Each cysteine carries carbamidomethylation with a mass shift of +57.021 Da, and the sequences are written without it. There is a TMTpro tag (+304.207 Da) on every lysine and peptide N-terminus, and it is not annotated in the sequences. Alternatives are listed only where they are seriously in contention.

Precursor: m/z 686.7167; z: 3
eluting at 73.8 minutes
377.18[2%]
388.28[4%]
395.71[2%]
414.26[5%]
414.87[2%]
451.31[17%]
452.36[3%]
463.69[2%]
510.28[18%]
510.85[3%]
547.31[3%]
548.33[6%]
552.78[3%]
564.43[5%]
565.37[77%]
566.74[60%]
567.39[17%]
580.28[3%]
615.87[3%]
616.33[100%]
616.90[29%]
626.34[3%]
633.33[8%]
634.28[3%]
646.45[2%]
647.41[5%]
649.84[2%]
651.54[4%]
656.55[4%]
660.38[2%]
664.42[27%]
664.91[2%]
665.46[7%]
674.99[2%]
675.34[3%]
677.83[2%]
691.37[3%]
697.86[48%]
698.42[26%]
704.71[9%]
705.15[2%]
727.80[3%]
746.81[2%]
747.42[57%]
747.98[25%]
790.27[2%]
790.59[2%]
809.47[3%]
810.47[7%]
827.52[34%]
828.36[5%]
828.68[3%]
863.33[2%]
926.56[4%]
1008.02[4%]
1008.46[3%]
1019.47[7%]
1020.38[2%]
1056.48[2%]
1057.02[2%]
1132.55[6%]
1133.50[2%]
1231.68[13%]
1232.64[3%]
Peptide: DEAAVNDLVYVNK
Probability correct: 0.99
Molecular formula: C79[13C]14H150N18[15N]4O29
Mass error: -0.4 ppm
Intensity explained: 72%
Bond coverage: 7 of 12
Protein's organism: Streptomyces formicae
Order not fixed by the main ion series: D1-A4, V5-D7
Peak annotations:
* 414.26 = y4++
* 451.31 = y1+
* 452.36 = y1+ isotope
* 510.28 = b7++
* 547.31 = y2-H2O+
* 548.33 = y2-NH3+
* 565.37 = y2+
* 566.74 = b8++
* 616.33 = b9++
* 646.45 = y3-H2O+
* 647.41 = y3-NH3+
* 664.42 = y3+
* 691.37 = b4+
* 697.86 = b10++
* 747.42 = b11++
* 809.47 = y4-H2O+
* 810.47 = y4-NH3+
* 827.52 = y4+
* 828.36 = y4+ isotope
* 926.56 = y5+
* 1019.47 = b7+
* 1020.38 = b7+ isotope
* 1132.55 = b8+
* 1133.50 = b8+ isotope
* 1231.68 = b9+
* 1232.64 = b9+ isotope

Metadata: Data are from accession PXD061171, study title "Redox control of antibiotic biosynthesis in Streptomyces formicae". In terms of species, the sample is from Streptomyces formicae. Conditions of this sample: material: whole-cell biomass; medium: SFM agar; time: 5 days growth. Digested with trypsin. Mass spectrometer Orbitrap Eclipse, fragmentation CID. Low-resolution MS/MS; allow 0.5 m/z on fragment masses.